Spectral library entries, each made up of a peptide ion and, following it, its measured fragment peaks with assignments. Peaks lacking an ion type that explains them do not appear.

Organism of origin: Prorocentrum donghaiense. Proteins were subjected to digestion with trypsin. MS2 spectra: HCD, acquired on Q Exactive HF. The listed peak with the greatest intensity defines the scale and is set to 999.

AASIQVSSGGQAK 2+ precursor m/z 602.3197
101.071	329	Q immonium
115.087	465	a(2)
129.103	584	y(1)-H2O
130.086	95	y(1)-NH3
143.082	554	b(2)
147.113	326	y(1)
201.123	398	y(2)-NH3
212.103	580	b(3)-H2O
218.150	181	y(2)
228.133	166	int. QV
230.113	606	b(3)
242.148	149	int. IQ
325.186	142	b(4)-H2O
329.181	206	y(3)-NH3
460.249	113	y(5)
547.282	426	y(6)
634.312	999	y(7)
733.383	931	y(8)
843.433	115	y(9)-H2O
844.422	564	y(9)-NH3
861.440	673	y(9)
P(correct): 99%

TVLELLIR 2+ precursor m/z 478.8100
158.093	15	y(1)-NH3
173.128	999	a(2)
175.119	117	y(1)
199.180	19	int. LL-CO
201.123	256	b(2)
215.139	61	int. LE-CO
227.175	14	int. LL
243.133	90	int. LE
271.176	30	y(2)-NH3
288.202	30	y(2)
296.197	11	b(3)-H2O
314.206	28	b(3)
356.216	53	int. LEL
384.261	17	y(3)-NH3
401.285	57	y(3)
469.302	17	int. LELL
514.370	174	y(4)
625.400	13	y(5)-H2O
643.411	177	y(5)
756.495	523	y(6)
P(correct): 99%

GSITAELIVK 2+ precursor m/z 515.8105
102.055	147	E immonium
117.066	89	a(2)
127.050	78	b(2)-H2O
129.103	573	y(1)-H2O
130.086	295	y(1)-NH3
145.060	225	b(2)
147.112	631	y(1)
240.134	382	b(3)-H2O
246.180	413	y(2)
258.143	77	b(3)
302.135	350	int. TAE
314.170	376	int. AEL
359.263	91	y(3)
415.218	550	int. ITAE
427.252	83	int. AELI
472.349	152	y(4)
601.392	180	y(5)
672.430	513	y(6)
773.476	999	y(7)
886.552	70	y(8)
P(correct): 99%

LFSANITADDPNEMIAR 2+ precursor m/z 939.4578
120.081	229	F immonium
131.082	14	int. SA-CO
159.076	40	int. SA
175.119	105	y(1)
186.087	74	int. AN
200.140	76	int. NI-CO
215.139	15	int. IT
217.096	14	int. FS-H2O
228.134	73	int. NI
233.164	284	a(2)
235.107	43	int. FS
246.155	118	y(2)
261.159	228	b(2)
273.119	156	int. SAN
288.133	35	int. FSA-H2O
299.171	20	int. ANI
306.141	14	int. FSA
330.180	136	b(3)-H2O
348.190	117	b(3)
359.239	49	y(3)
386.203	110	int. SANI
401.218	87	b(4)-H2O
420.184	64	int. FSAN
490.279	77	y(4)
505.274	40	a(5)
515.264	32	b(5)-H2O
516.245	154	b(5)-NH3
533.271	98	b(5)
618.356	31	a(6)
619.329	15	y(5)
629.330	34	b(6)-NH3
646.353	62	b(6)
730.373	15	b(7)-NH3
747.407	16	b(7)
830.417	999	y(7)
945.444	185	y(8)
1060.467	194	y(9)
1131.510	269	y(10)
1215.532	20	y(11)-NH3
1232.555	626	y(11)
1345.633	97	y(12)
1459.688	96	y(13)
1530.708	32	y(14)
1617.742	41	y(15)
P(correct): 99%